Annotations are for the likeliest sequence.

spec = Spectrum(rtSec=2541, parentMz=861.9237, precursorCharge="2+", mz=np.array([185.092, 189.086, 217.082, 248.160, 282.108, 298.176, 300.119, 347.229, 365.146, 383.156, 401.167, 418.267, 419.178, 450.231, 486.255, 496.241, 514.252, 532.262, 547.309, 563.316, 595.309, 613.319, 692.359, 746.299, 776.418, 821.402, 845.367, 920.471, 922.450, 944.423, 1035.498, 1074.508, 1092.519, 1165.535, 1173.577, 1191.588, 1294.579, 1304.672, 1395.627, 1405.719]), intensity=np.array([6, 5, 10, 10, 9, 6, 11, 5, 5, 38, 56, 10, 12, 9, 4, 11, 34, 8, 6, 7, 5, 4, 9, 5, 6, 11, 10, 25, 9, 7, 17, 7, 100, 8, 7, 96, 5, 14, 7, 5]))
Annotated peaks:
| m/z | ion |
|---|---|
| 248.16 | y2 +TK |
| 347.23 | y3 +V |
| 418.27 | y4 +A |
| 547.31 | y5 +E |
| 776.42 | y7 +TQ |
| 920.47 | y9 +GS |
| 1035.50 | y10 +D |
| 1092.52 | y11 +G |
| 1191.59 | y12 +V |
| 1304.67 | y13 +I |
| 1405.72 | y14 +T |
| 217.08 | b2 +DT |
| 419.18 | b4 +TT |
| 532.26 | b5 +I |
| 1074.51 | y11-18 |
| 1173.58 | y12-18 |
| 300.12 | b3-18 |
| 401.17 | b4-18 |
| 514.25 | b5-18 |
| 613.32 | b6-18 |
| 189.09 | a2 |
ID: DTTTIVGDGSTQEAVTK
Confidence in the match: 0.99
Elemental formula: C70H119N19O31; Monoisotopic mass: 1721.8319 Da; Precursor error: +0.5 ppm; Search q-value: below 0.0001; Protein: RuBisCO large subunit-binding protein subunit beta, chloroplastic (KIW84_060500, A0A9D4W1M3); Neutral mass: 1721.833 Da; Stretches of unproven order: D1-T2, G9-S10, T11-Q12, T16-K17

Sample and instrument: The sample analysed here came from Lathyrus oleraceus. Conditions of this sample: material: chloroplast membrane fraction; extract: sucrose gradient membrane fraction, in-gel tryptic digest. The digest was prepared with trypsin. Spectrometer: Orbitrap Eclipse.